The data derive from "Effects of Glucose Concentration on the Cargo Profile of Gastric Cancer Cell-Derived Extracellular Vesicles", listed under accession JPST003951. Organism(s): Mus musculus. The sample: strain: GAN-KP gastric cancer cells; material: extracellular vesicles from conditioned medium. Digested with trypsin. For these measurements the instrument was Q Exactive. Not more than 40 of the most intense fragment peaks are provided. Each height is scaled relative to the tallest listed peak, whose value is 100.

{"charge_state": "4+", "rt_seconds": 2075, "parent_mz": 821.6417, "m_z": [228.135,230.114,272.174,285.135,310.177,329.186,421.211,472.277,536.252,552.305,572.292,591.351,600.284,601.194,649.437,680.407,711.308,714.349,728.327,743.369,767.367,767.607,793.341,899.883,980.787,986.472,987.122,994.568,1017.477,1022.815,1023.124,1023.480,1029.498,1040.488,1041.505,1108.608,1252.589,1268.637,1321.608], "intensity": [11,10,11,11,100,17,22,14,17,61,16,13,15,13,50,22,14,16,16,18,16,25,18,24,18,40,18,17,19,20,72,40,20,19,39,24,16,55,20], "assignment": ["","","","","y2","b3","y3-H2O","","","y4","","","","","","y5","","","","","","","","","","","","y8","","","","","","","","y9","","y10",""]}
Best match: TVQTDVHFLKEGC[Carbamidomethyl]GDDNVC[Carbamidomethyl]NSNLKLEYK (probable)
PTMs: carbamidomethylation on C13 and carbamidomethylation on C19
Molecular formula: C139H219N39O49S2
Theoretical neutral mass: 3282.5285 Da
Bonds covered: 7 of 27
Measured neutral mass: 3282.538 Da